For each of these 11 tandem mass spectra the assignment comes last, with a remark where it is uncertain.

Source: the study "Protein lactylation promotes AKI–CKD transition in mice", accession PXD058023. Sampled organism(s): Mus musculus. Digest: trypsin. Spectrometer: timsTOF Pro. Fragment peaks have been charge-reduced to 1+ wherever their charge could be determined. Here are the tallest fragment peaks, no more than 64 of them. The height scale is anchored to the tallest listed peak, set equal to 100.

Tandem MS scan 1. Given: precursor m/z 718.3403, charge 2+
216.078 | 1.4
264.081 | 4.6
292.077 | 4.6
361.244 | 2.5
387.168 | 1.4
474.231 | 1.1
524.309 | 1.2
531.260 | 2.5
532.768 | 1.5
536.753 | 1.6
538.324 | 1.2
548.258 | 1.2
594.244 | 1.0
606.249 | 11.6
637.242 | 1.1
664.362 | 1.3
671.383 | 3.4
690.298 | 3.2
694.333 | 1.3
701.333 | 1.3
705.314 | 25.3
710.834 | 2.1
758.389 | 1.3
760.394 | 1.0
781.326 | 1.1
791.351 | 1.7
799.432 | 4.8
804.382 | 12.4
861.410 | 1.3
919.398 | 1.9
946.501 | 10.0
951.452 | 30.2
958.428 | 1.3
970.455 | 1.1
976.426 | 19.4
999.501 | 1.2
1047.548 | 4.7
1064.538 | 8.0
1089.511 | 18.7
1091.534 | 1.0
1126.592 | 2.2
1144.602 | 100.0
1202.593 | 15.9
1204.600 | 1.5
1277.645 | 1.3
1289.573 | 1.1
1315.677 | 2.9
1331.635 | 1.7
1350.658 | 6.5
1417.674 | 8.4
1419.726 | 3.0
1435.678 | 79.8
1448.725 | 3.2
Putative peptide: C[Carbamidomethyl]MPTFQFYK[hydroxyisobutyryl]K
Confidence: probable, 85%
Alternative assignments: other (outside chance, 15%)
Molecular formula: C67H98N14O17S2
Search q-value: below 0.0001
Fragment assignments:
216.078 | 1.4 ?
264.081 | 4.6 a2
292.077 | 4.6 b2
361.244 | 2.5 y2
387.168 | 1.4 ?
474.231 | 1.1 internal PTFQ
524.309 | 1.2 y3
531.260 | 2.5 ?
532.768 | 1.5 ?
536.753 | 1.6 ?
538.324 | 1.2 ?
548.258 | 1.2 ?
594.244 | 1.0 ?
606.249 | 11.6 ?
637.242 | 1.1 b5
664.362 | 1.3 ?
671.383 | 3.4 y4
690.298 | 3.2 ?
694.333 | 1.3 ?
701.333 | 1.3 ?
705.314 | 25.3 ?
710.834 | 2.1 ?
758.389 | 1.3 ?
760.394 | 1.0 ?
781.326 | 1.1 ?
791.351 | 1.7 ?
799.432 | 4.8 y5
804.382 | 12.4 ?
861.410 | 1.3 ?
919.398 | 1.9 ?
946.501 | 10.0 y6
951.452 | 30.2 ?
958.428 | 1.3 ?
970.455 | 1.1 ?
976.426 | 19.4 ?
999.501 | 1.2 ?
1047.548 | 4.7 y7
1064.538 | 8.0 ?
1089.511 | 18.7 ?
1091.534 | 1.0 ?
1126.592 | 2.2 y8-H2O
1144.602 | 100.0 y8
1202.593 | 15.9 ?
1204.600 | 1.5 ?
1277.645 | 1.3 ?
1289.573 | 1.1 b9
1315.677 | 2.9 ?
1331.635 | 1.7 ?
1350.658 | 6.5 ?
1417.674 | 8.4 ?
1419.726 | 3.0 ?
1435.678 | 79.8 precursor
1448.725 | 3.2 ?

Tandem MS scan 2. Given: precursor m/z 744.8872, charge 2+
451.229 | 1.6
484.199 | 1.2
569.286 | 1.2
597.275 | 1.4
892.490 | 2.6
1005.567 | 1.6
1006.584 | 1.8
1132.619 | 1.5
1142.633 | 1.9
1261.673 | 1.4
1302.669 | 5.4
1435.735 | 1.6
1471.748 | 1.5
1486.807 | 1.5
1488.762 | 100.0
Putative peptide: SVC[Carbamidomethyl]HLQK[hydroxyisobutyryl]VFER
Confidence: uncertain, 40%
Alternative assignments: other (uncertain, 60%)
Fragment assignments:
451.229 | 1.6 y3
484.199 | 1.2 b4
569.286 | 1.2 a5
597.275 | 1.4 b5
892.490 | 2.6 y6
1005.567 | 1.6 y7
1006.584 | 1.8 ?
1132.619 | 1.5 ?
1142.633 | 1.9 y8
1261.673 | 1.4 ?
1302.669 | 5.4 y9
1435.735 | 1.6 ?
1471.748 | 1.5 ?
1486.807 | 1.5 ?
1488.762 | 100.0 precursor

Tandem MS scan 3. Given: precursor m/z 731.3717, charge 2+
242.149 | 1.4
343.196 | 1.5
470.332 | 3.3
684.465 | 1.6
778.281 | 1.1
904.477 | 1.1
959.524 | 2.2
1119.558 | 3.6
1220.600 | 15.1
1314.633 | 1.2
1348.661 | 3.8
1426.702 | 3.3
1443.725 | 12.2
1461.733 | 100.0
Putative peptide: LQTC[Carbamidomethyl]C[Carbamidomethyl]DK[hydroxyisobutyryl]PLLK
Confidence: probable, 90%
Alternative assignments: none
Molecular formula: C62H108N16O20S2
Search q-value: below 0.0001
Fragment assignments:
242.149 | 1.4 b2
343.196 | 1.5 b3
470.332 | 3.3 y4
684.465 | 1.6 y5
778.281 | 1.1 b6
904.477 | 1.1 ?
959.524 | 2.2 y7
1119.558 | 3.6 y8
1220.600 | 15.1 y9
1314.633 | 1.2 ?
1348.661 | 3.8 y10
1426.702 | 3.3 ?
1443.725 | 12.2 ?
1461.733 | 100.0 precursor

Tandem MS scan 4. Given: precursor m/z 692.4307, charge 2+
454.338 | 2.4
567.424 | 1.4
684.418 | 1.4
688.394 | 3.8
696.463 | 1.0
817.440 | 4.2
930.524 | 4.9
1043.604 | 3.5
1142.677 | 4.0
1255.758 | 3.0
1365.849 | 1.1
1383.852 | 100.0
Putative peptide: KLVILEGELK[hydroxyisobutyryl]R
Confidence: probable, 85%
Alternative assignments: other (outside chance, 15%)
Molecular formula: C63H114N16O18
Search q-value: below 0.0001
Fragment assignments:
454.338 | 2.4 b4
567.424 | 1.4 b5
684.418 | 1.4 ?
688.394 | 3.8 y5
696.463 | 1.0 b6
817.440 | 4.2 y6
930.524 | 4.9 y7
1043.604 | 3.5 y8
1142.677 | 4.0 y9
1255.758 | 3.0 y10
1365.849 | 1.1 ?
1383.852 | 100.0 precursor

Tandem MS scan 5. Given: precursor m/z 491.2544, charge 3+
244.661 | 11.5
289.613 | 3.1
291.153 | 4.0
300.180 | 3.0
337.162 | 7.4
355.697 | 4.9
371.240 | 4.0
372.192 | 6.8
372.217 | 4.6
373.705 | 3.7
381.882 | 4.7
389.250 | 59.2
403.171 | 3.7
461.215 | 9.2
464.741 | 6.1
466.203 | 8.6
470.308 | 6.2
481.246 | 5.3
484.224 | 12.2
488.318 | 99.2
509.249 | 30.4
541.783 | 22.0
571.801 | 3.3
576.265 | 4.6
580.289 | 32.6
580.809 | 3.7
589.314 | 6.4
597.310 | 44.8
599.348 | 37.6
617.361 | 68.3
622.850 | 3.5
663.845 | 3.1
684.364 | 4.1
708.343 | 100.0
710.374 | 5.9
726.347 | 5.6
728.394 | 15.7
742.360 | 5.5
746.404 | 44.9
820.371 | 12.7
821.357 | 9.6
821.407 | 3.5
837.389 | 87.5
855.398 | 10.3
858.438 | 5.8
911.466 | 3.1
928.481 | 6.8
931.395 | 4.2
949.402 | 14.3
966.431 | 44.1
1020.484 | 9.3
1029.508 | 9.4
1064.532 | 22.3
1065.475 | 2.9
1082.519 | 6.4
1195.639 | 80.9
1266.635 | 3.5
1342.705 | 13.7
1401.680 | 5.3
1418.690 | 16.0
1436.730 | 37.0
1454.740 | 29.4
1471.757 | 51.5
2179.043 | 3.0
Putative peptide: EFLHAQEEVK[hydroxyisobutyryl]R
Confidence: probable, 90%
Alternative assignments: none
Molecular formula: C65H102N18O21
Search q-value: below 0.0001
Fragment assignments:
244.661 | 11.5 y3^2
289.613 | 3.1 ?
291.153 | 4.0 ?
300.180 | 3.0 y4-H2O^2
337.162 | 7.4 internal HAQ
355.697 | 4.9 ?
371.240 | 4.0 y2-H2O
372.192 | 6.8 b3-H2O
372.217 | 4.6 ?
373.705 | 3.7 y5^2
381.882 | 4.7 ?
389.250 | 59.2 y2
403.171 | 3.7 ?
461.215 | 9.2 ?
464.741 | 6.1 y7-NH3^2
466.203 | 8.6 internal HAQE
470.308 | 6.2 y3-H2O
481.246 | 5.3 ?
484.224 | 12.2 ?
488.318 | 99.2 y3
509.249 | 30.4 b4-H2O
541.783 | 22.0 y8^2
571.801 | 3.3 ?
576.265 | 4.6 ?
580.289 | 32.6 b5-H2O
580.809 | 3.7 ?
589.314 | 6.4 y9-H2O^2
597.310 | 44.8 ?
599.348 | 37.6 y4-H2O
617.361 | 68.3 y4
622.850 | 3.5 ?
663.845 | 3.1 ?
684.364 | 4.1 ?
708.343 | 100.0 b6-H2O
710.374 | 5.9 ?
726.347 | 5.6 ?
728.394 | 15.7 y5-H2O
742.360 | 5.5 ?
746.404 | 44.9 y5
820.371 | 12.7 ?
821.357 | 9.6 ?
821.407 | 3.5 ?
837.389 | 87.5 b7-H2O
855.398 | 10.3 b7
858.438 | 5.8 ?
911.466 | 3.1 ?
928.481 | 6.8 ?
931.395 | 4.2 ?
949.402 | 14.3 ?
966.431 | 44.1 b8-H2O
1020.484 | 9.3 ?
1029.508 | 9.4 ?
1064.532 | 22.3 ?
1065.475 | 2.9 ?
1082.519 | 6.4 ?
1195.639 | 80.9 y9
1266.635 | 3.5 ?
1342.705 | 13.7 y10
1401.680 | 5.3 ?
1418.690 | 16.0 ?
1436.730 | 37.0 ?
1454.740 | 29.4 ?
1471.757 | 51.5 precursor
2179.043 | 3.0 ?

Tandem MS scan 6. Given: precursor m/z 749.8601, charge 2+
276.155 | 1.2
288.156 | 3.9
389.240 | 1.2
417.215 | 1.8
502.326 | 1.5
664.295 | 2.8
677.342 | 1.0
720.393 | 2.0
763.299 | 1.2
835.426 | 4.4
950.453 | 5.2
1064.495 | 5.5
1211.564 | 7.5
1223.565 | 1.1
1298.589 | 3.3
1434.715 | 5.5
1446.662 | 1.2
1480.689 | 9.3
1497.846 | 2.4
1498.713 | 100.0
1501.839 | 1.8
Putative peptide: K[Lactyl]SFNDDAM[Oxidation]LIEK
Confidence: probable, 90%
Alternative assignments: none
Molecular formula: C64H103N15O24S
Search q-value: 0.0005
Fragment assignments:
276.155 | 1.2 y2
288.156 | 3.9 b2
389.240 | 1.2 y3
417.215 | 1.8 b3-H2O
502.326 | 1.5 y4
664.295 | 2.8 b5
677.342 | 1.0 ?
720.393 | 2.0 y6
763.299 | 1.2 ?
835.426 | 4.4 y7
950.453 | 5.2 y8
1064.495 | 5.5 y9
1211.564 | 7.5 y10
1223.565 | 1.1 b10
1298.589 | 3.3 y11
1434.715 | 5.5 ?
1446.662 | 1.2 ?
1480.689 | 9.3 ?
1497.846 | 2.4 ?
1498.713 | 100.0 precursor
1501.839 | 1.8 ?

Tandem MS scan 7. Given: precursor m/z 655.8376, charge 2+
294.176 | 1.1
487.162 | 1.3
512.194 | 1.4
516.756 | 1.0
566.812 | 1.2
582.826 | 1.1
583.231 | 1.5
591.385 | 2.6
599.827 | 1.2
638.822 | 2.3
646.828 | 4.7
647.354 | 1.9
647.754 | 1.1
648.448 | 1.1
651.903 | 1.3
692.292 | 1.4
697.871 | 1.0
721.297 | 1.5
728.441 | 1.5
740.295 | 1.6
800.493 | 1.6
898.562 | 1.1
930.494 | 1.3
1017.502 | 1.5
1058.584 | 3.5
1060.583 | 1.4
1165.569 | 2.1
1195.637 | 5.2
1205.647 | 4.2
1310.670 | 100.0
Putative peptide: DHC[Carbamidomethyl]VAHK[Propionyl]LFK
Confidence: probable, 85%
Alternative assignments: other (outside chance, 15%)
Molecular formula: C59H91N17O15S
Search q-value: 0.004
Fragment assignments:
294.176 | 1.1 y2
487.162 | 1.3 ?
512.194 | 1.4 b4
516.756 | 1.0 ?
566.812 | 1.2 ?
582.826 | 1.1 ?
583.231 | 1.5 b5
591.385 | 2.6 y4
599.827 | 1.2 ?
638.822 | 2.3 ?
646.828 | 4.7 precursor-H2O^2
647.354 | 1.9 ?
647.754 | 1.1 ?
648.448 | 1.1 ?
651.903 | 1.3 ?
692.292 | 1.4 ?
697.871 | 1.0 ?
721.297 | 1.5 ?
728.441 | 1.5 y5
740.295 | 1.6 ?
800.493 | 1.6 ?
898.562 | 1.1 y7
930.494 | 1.3 ?
1017.502 | 1.5 b8
1058.584 | 3.5 y8
1060.583 | 1.4 ?
1165.569 | 2.1 ?
1195.637 | 5.2 y9
1205.647 | 4.2 ?
1310.670 | 100.0 precursor

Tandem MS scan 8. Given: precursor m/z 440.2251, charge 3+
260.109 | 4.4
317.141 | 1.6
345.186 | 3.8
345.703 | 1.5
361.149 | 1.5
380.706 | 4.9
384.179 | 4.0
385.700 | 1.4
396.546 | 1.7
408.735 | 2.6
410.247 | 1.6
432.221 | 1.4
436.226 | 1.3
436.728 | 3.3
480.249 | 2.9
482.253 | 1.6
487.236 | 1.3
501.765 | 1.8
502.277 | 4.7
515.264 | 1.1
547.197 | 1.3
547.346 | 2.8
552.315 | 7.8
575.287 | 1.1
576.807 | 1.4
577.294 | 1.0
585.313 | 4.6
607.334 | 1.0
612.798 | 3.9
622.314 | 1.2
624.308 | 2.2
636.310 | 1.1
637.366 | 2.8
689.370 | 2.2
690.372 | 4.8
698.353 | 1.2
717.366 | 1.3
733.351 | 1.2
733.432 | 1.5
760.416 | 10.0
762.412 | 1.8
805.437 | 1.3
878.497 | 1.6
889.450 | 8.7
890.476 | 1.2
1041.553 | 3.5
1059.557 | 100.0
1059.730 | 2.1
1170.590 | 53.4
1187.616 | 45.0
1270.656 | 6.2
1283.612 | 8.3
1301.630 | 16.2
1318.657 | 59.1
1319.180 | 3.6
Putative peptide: MQGLEAHK[hydroxyisobutyryl]YR
Confidence: probable, 90%
Alternative assignments: none
Molecular formula: C57H91N17O17S
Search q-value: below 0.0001
Fragment assignments:
260.109 | 4.4 b2
317.141 | 1.6 ?
345.186 | 3.8 y4^2
345.703 | 1.5 ?
361.149 | 1.5 ?
380.706 | 4.9 y5^2
384.179 | 4.0 b7^2
385.700 | 1.4 ?
396.546 | 1.7 y9^3
408.735 | 2.6 ?
410.247 | 1.6 ?
432.221 | 1.4 ?
436.226 | 1.3 y6-H2O^2
436.728 | 3.3 ?
480.249 | 2.9 ?
482.253 | 1.6 ?
487.236 | 1.3 ?
501.765 | 1.8 y7^2
502.277 | 4.7 ?
515.264 | 1.1 internal HK[hydroxyisobutyryl]Y
547.197 | 1.3 ?
547.346 | 2.8 ?
552.315 | 7.8 y3
575.287 | 1.1 ?
576.807 | 1.4 ?
577.294 | 1.0 ?
585.313 | 4.6 y9-H2O^2
607.334 | 1.0 ?
612.798 | 3.9 ?
622.314 | 1.2 ?
624.308 | 2.2 ?
636.310 | 1.1 ?
637.366 | 2.8 ?
689.370 | 2.2 y4
690.372 | 4.8 ?
698.353 | 1.2 ?
717.366 | 1.3 ?
733.351 | 1.2 ?
733.432 | 1.5 ?
760.416 | 10.0 y5
762.412 | 1.8 ?
805.437 | 1.3 ?
878.497 | 1.6 ?
889.450 | 8.7 y6
890.476 | 1.2 ?
1041.553 | 3.5 y8-H2O
1059.557 | 100.0 y8
1059.730 | 2.1 ?
1170.590 | 53.4 y9-NH3
1187.616 | 45.0 y9
1270.656 | 6.2 ?
1283.612 | 8.3 ?
1301.630 | 16.2 ?
1318.657 | 59.1 precursor
1319.180 | 3.6 ?

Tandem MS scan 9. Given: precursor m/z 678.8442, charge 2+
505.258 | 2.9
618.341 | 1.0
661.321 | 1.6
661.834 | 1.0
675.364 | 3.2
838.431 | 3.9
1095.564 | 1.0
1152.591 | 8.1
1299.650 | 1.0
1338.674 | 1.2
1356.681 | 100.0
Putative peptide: GFGGK[Lactyl]YGIDKDK
Confidence: probable, 85%
Alternative assignments: other (outside chance, 15%)
Molecular formula: C61H93N15O20
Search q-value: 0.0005
Fragment assignments:
505.258 | 2.9 y4
618.341 | 1.0 y5
661.321 | 1.6 ?
661.834 | 1.0 ?
675.364 | 3.2 y6
838.431 | 3.9 y7
1095.564 | 1.0 y9
1152.591 | 8.1 y10
1299.650 | 1.0 y11
1338.674 | 1.2 ?
1356.681 | 100.0 precursor

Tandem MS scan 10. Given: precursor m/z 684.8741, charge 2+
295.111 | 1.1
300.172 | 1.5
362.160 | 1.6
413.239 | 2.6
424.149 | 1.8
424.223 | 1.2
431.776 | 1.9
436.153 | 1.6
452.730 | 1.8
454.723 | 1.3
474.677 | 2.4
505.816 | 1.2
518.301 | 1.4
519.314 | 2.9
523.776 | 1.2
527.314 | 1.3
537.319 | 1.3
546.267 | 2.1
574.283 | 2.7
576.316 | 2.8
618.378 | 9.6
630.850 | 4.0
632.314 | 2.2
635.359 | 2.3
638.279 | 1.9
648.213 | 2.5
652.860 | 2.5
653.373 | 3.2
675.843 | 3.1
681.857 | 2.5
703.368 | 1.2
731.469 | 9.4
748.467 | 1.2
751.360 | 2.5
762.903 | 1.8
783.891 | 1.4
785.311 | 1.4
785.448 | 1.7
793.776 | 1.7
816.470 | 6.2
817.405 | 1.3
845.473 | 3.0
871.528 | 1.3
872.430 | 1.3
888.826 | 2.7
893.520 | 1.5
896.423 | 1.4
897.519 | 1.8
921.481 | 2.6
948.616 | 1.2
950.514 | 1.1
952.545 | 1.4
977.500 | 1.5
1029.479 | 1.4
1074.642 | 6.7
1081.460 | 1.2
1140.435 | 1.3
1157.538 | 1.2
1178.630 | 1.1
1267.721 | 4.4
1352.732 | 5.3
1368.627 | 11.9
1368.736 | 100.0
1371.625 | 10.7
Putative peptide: M[Oxidation]FEK[hydroxyisobutyryl]LGISTIK
Confidence: uncertain, 40%
Alternative assignments: other (uncertain, 60%)
Fragment assignments:
295.111 | 1.1 b2
300.172 | 1.5 ?
362.160 | 1.6 ?
413.239 | 2.6 ?
424.149 | 1.8 b3
424.223 | 1.2 ?
431.776 | 1.9 ?
436.153 | 1.6 ?
452.730 | 1.8 b7-NH3^2
454.723 | 1.3 ?
474.677 | 2.4 ?
505.816 | 1.2 ?
518.301 | 1.4 ?
519.314 | 2.9 ?
523.776 | 1.2 ?
527.314 | 1.3 ?
537.319 | 1.3 ?
546.267 | 2.1 b9-H2O^2
574.283 | 2.7 b4-CH4SO
576.316 | 2.8 ?
618.378 | 9.6 y6
630.850 | 4.0 ?
632.314 | 2.2 ?
635.359 | 2.3 ?
638.279 | 1.9 b4
648.213 | 2.5 ?
652.860 | 2.5 ?
653.373 | 3.2 ?
675.843 | 3.1 ?
681.857 | 2.5 ?
703.368 | 1.2 ?
731.469 | 9.4 y7
748.467 | 1.2 ?
751.360 | 2.5 b5
762.903 | 1.8 ?
783.891 | 1.4 ?
785.311 | 1.4 ?
785.448 | 1.7 ?
793.776 | 1.7 ?
816.470 | 6.2 ?
817.405 | 1.3 ?
845.473 | 3.0 ?
871.528 | 1.3 ?
872.430 | 1.3 ?
888.826 | 2.7 ?
893.520 | 1.5 ?
896.423 | 1.4 ?
897.519 | 1.8 ?
921.481 | 2.6 b7
948.616 | 1.2 ?
950.514 | 1.1 ?
952.545 | 1.4 ?
977.500 | 1.5 ?
1029.479 | 1.4 ?
1074.642 | 6.7 y9
1081.460 | 1.2 ?
1140.435 | 1.3 ?
1157.538 | 1.2 ?
1178.630 | 1.1 ?
1267.721 | 4.4 ?
1352.732 | 5.3 ?
1368.627 | 11.9 ?
1368.736 | 100.0 precursor
1371.625 | 10.7 ?

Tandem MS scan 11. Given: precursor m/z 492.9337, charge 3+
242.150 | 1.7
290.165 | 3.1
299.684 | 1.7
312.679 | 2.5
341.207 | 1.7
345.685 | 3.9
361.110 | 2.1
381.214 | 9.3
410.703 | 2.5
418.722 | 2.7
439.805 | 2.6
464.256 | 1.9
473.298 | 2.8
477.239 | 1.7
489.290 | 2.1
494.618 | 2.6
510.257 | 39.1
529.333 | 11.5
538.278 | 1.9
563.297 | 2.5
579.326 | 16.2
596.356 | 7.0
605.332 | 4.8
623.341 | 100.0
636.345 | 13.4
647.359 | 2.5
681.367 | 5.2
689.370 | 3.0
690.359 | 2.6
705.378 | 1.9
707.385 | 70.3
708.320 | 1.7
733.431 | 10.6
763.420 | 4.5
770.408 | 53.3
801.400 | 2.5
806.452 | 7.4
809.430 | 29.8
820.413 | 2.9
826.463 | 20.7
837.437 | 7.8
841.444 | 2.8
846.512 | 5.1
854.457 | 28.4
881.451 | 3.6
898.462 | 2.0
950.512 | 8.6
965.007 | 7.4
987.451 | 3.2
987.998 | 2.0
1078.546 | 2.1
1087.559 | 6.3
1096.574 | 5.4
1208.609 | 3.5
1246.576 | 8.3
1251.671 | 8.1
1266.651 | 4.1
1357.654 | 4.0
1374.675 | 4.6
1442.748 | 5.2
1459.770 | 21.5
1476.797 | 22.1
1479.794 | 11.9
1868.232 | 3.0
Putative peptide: IHK[hydroxyisobutyryl]NQFLEFSK
Confidence: probable, 90%
Alternative assignments: none
Molecular formula: C69H105N17O19
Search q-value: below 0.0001
Fragment assignments:
242.150 | 1.7 ?
290.165 | 3.1 b4^2
299.684 | 1.7 ?
312.679 | 2.5 ?
341.207 | 1.7 ?
345.685 | 3.9 b5-NH3^2
361.110 | 2.1 ?
381.214 | 9.3 y3
410.703 | 2.5 ?
418.722 | 2.7 b6-H2O^2
439.805 | 2.6 ?
464.256 | 1.9 ?
473.298 | 2.8 ?
477.239 | 1.7 internal LEFS
489.290 | 2.1 ?
494.618 | 2.6 ?
510.257 | 39.1 y4
529.333 | 11.5 ?
538.278 | 1.9 ?
563.297 | 2.5 ?
579.326 | 16.2 b4
596.356 | 7.0 ?
605.332 | 4.8 y5-H2O
623.341 | 100.0 y5
636.345 | 13.4 ?
647.359 | 2.5 ?
681.367 | 5.2 ?
689.370 | 3.0 b5-H2O
690.359 | 2.6 b5-NH3
705.378 | 1.9 ?
707.385 | 70.3 b5
708.320 | 1.7 ?
733.431 | 10.6 ?
763.420 | 4.5 ?
770.408 | 53.3 y6
801.400 | 2.5 ?
806.452 | 7.4 ?
809.430 | 29.8 ?
820.413 | 2.9 ?
826.463 | 20.7 a6
837.437 | 7.8 ?
841.444 | 2.8 ?
846.512 | 5.1 ?
854.457 | 28.4 b6
881.451 | 3.6 y7-NH3
898.462 | 2.0 y7
950.512 | 8.6 b7-NH3
965.007 | 7.4 ?
987.451 | 3.2 ?
987.998 | 2.0 ?
1078.546 | 2.1 ?
1087.559 | 6.3 ?
1096.574 | 5.4 b8
1208.609 | 3.5 ?
1246.576 | 8.3 ?
1251.671 | 8.1 ?
1266.651 | 4.1 ?
1357.654 | 4.0 ?
1374.675 | 4.6 ?
1442.748 | 5.2 ?
1459.770 | 21.5 ?
1476.797 | 22.1 ?
1479.794 | 11.9 ?
1868.232 | 3.0 ?